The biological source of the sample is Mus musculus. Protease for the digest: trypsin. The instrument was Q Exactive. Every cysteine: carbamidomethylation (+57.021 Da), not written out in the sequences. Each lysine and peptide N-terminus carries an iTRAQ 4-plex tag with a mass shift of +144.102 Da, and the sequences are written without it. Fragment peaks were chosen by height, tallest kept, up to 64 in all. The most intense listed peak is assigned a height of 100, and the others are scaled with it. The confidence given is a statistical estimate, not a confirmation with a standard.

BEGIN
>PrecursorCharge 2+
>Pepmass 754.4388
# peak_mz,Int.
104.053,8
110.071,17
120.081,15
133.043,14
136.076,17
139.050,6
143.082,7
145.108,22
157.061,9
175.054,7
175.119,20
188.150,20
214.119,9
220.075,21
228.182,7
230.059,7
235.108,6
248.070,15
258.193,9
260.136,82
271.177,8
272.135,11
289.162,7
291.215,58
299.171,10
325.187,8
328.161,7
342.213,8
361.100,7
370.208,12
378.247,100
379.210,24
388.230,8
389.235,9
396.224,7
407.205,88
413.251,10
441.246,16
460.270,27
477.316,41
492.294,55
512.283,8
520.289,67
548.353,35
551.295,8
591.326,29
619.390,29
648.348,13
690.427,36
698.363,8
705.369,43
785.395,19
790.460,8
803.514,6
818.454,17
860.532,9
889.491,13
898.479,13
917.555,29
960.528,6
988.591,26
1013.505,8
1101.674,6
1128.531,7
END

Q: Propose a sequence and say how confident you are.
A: DFLAGGIAAAVSK, probability 99%

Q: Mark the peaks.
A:
378.247  y2
407.205  b2
260.136  b1
520.289  b3
291.215  y1
492.294  a3
705.369  b6
477.316  y3
690.427  y6
548.353  y4
619.390  y5
917.555  y9
591.326  b4
988.591  y10
379.210  a2
145.108  intact tag
818.454  b7
120.081  imm. F
889.491  b8
648.348  b5
299.171  internal LAGG
860.532  y8
214.119  internal AAA
790.460  a7
143.082  internal AA
960.528  b9
1101.674  y11
803.514  y7

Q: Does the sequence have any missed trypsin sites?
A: No.